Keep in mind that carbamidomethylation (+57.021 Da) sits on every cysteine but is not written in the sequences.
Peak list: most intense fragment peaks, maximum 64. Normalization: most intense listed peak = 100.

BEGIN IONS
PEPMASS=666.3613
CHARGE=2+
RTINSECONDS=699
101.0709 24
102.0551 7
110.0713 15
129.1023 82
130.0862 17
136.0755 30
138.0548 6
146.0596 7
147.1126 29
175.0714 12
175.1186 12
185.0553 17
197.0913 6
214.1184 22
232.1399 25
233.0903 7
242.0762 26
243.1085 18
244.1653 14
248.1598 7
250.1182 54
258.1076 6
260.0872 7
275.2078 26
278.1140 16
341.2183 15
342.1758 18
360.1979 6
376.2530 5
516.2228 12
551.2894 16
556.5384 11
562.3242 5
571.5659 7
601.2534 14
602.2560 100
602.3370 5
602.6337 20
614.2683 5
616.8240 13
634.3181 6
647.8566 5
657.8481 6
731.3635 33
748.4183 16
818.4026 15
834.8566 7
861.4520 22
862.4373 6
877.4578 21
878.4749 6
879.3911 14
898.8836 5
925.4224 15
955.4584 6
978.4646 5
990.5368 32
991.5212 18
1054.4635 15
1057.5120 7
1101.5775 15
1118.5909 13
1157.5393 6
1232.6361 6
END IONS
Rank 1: VNQLETEKDKK (confidence 0.99)
Modified residues: none
Elemental formula: C56H98N16O21
Calculated mass: 1330.7092 Da
Mass error: -0.9 ppm
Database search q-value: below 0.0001
Organism: Mytilus edulis
Measured neutral mass: 1330.708 Da
Stretches of unproven order: T6-D9
Fragment annotation:
* 101.0709 = Imm-Q
* 102.0551 = Imm-E
* 129.1023 = y1-H2O
* 130.0862 = y1-NH3
* 147.1126 = y1
* 197.0913 = b2-NH3
* 214.1184 = b2
* 275.2078 = y2
* 342.1758 = b3
* 551.2894 = y9-NH3^2
* 616.8240 = y10^2
* 657.8481 = parent-NH3^2
* 748.4183 = y6
* 877.4578 = y7
* 990.5368 = y8
* 1057.5120 = b9
* 1101.5775 = y9-NH3
* 1118.5909 = y9
* 1232.6361 = y10

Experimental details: organism=Mytilus edulis. Recorded for this sample: material: digestive gland mitochondria; extract: phosphoprotein enrichment; treatment: hypoxia-reoxygenation (10 min anoxia, 15 min reoxygenation). Digested with trypsin. MS instrument: Q Exactive.